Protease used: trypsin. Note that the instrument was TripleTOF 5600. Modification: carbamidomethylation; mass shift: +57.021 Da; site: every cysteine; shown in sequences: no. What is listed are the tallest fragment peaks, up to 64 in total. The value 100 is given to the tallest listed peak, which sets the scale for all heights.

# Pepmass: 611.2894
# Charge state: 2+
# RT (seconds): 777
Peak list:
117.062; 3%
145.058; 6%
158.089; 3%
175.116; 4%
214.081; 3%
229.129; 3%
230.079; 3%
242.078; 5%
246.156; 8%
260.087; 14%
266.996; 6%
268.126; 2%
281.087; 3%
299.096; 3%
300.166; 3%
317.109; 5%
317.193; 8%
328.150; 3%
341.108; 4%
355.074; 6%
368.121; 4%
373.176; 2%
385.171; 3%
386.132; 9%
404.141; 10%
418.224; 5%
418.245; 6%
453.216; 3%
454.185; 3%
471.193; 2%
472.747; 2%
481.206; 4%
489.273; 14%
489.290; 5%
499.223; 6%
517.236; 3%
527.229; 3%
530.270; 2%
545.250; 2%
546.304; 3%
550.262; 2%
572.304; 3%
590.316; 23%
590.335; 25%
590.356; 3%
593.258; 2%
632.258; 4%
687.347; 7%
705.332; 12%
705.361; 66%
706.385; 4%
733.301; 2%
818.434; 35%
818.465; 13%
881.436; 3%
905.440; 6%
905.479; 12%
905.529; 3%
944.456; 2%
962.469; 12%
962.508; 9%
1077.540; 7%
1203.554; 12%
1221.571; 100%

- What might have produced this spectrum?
  1. SGDGSLDTATAAR, 0.99

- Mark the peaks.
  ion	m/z
y1	175.116
y2-17	229.129
int(GDG)	230.079
b3-18	242.078
y2	246.156
b3	260.087
b4-18	299.096
y3-17	300.166
b4	317.109
y3	317.193
b5-18	386.132
b5	404.141
y4	418.245
y10-18^2	472.747
y5	489.273
b6-18	499.223
y6-18	572.304
y6	590.335
b7	632.258
y7-18	687.347
y7	705.361
b8	733.301
y8	818.434
y9	905.479
y10	962.508
p	1221.571

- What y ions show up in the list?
  y1, y2, y3, y4, y5, y6, y7, y8, y9 and y10.

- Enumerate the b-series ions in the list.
  b3, b4, b5, b7 and b8.

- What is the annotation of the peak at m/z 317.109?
  The peak at m/z 317.109 is b4: the first 4 residues (SGDG), charge 1+.